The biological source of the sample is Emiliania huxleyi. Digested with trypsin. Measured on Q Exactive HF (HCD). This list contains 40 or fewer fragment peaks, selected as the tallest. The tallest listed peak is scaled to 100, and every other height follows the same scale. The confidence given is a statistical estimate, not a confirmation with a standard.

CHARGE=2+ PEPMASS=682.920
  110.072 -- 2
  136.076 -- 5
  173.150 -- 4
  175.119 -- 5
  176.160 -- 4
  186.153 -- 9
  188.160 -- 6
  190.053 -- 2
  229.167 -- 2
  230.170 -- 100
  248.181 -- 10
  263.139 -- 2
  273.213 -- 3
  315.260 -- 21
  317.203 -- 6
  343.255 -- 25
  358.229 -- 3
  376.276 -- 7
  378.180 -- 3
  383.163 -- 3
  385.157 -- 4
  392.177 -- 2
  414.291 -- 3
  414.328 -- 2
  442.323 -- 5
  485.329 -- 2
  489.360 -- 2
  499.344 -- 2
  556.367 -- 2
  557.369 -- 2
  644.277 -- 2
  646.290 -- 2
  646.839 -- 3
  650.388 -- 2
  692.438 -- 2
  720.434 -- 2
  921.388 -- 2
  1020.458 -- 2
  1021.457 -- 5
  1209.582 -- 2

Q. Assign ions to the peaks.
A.
- imm(Y), 136.076
- cleaved tag, 230.170
- a1+, 315.260
- b1+, 343.255
- y1+, 376.276
- b2+, 414.291
- b3+, 485.329
- y2+, 489.360

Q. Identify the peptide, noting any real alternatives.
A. [TMT6plex]-IAANNYLK[TMT6plex]
Estimated confidence: 0.98

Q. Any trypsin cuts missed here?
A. No.

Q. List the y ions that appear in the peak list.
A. y1 and y2.

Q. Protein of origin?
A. PsbP C-terminal domain-containing protein (EMIHUDRAFT_423306, R1FSD7), residues 152 to 159; it is shared, with other genes numbering 1.